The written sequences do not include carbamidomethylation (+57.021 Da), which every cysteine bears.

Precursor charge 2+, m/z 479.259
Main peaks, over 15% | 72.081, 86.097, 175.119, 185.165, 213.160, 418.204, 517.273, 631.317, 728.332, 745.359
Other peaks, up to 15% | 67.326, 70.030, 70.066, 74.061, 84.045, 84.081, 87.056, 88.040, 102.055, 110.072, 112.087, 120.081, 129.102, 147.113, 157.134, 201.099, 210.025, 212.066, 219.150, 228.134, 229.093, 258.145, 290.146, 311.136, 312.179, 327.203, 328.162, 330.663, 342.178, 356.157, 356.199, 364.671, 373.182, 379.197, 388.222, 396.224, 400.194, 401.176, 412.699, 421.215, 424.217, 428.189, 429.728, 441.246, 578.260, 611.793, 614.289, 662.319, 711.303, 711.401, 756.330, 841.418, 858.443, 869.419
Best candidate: VLNNVQDR (very high)
Modifications: none; Elemental formula: C39H68N14O14; Monoisotopic mass: 956.5039 Da; Residues whose order the peaks leave open: none
Fragment ions: 72.08 is immonium V, 84.05 is immonium Q-NH3, 86.10 is immonium L/I, 87.06 is immonium N, 88.04 is immonium D, 112.09 is immonium R-NH3, 175.12 is y1, 185.17 is a2, 201.10 is internal NN-CO, 213.16 is b2, 228.13 is internal LN, 229.09 is internal NN, 290.15 is y2, 327.20 is b3, 328.16 is internal NNV, 342.18 is internal LNN, 364.67 is y6-NH3 2+, 373.18 is y6 2+, 400.19 is y3-H2O, 401.18 is y3-NH3, 418.20 is y3, 421.22 is y7-NH3 2+, 424.22 is b4-NH3, 429.73 is y7 2+, 441.25 is b4, 517.27 is y4, 614.29 is y5-NH3, 631.32 is y5, 728.33 is y6-NH3, 745.36 is y6, 841.42 is y7-NH3, 858.44 is y7

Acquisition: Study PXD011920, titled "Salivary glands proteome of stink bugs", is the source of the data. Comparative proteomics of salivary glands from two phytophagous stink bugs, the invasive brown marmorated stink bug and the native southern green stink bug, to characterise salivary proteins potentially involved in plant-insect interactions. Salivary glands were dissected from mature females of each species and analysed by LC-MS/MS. Salivary glands of four mature females per species dissected, sonicated in extraction buffer, centrifuged; reduced, alkylated, 2D Clean-Up Kit, in-solution trypsin digestion; nanoLC-ESI Q Exactive Plus, positive mode. Conditions of this sample: material: salivary glands (mature females); extract: soluble protein, trypsin digest. The proteins underwent trypsin digestion. Measured on Q Exactive Plus.